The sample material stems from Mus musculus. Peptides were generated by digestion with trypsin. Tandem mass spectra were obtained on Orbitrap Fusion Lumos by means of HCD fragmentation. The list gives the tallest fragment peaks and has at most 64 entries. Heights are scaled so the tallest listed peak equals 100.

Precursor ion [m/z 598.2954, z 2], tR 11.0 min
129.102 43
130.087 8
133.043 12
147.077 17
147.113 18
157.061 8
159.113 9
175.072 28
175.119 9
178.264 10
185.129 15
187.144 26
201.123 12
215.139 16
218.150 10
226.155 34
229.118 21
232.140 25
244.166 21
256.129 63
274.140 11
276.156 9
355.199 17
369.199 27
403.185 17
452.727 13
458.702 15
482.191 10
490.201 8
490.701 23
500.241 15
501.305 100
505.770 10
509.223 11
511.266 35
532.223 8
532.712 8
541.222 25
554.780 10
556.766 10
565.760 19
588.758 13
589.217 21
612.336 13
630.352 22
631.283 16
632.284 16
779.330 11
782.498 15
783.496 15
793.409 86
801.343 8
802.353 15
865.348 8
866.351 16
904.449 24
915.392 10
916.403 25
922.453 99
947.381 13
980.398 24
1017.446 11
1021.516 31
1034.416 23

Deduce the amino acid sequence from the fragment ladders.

In neutral form, the 2+ precursor at m/z 598.2954 has a mass of 1194.576 Da.

Start at 19.018 (water plus a proton) and follow the y series from the C-terminus:
y1 147.113: +128.095 = K
y2 276.156: +129.043 = E
y4 501.305: +225.149 = a gap, perhaps K + P
y5 630.352: +129.047 = E
y6 793.409: +163.057 = Y
y7 922.453: +129.044 = E
y8 1021.516: +99.063 = V
From: last y ion; to: whole peptide (MH+); difference: 174.07 = tentatively S + S

Stepping through the b ions from the N-terminus, beginning from a proton (1.007):
b2 175.072: +174.065 = tentatively S + S
b3 274.140: +99.068 = V
b4 403.185: +129.045 = E

That gives [174.065 Da]VEYE[225.149 Da]EK; these steps do not settle the rest.

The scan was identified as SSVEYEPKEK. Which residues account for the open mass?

Gap 174.065 -> SS (174.064)
Gap 225.149 -> PK (225.148)
Its calculated mass is 1194.577 Da, and the precursor gives 1194.576.

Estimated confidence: high, 99%
Fragment annotation: {"129.102": "y1-H2O", "130.087": "y1-NH3", "147.077": "a2", "147.113": "y1", "157.061": "b2-H2O", "175.072": "b2", "201.123": "VE-CO internal", "226.155": "PK internal", "229.118": "VE internal", "256.129": "b3-H2O", "274.140": "b3", "276.156": "y2", "355.199": "EPK internal", "403.185": "b4", "452.727": "y7-H2O 2+", "501.305": "y4", "511.266": "y8 2+", "554.780": "y9 2+", "612.336": "y5-H2O", "630.352": "y5", "793.409": "y6", "904.449": "y7-H2O", "922.453": "y7", "1021.516": "y8"}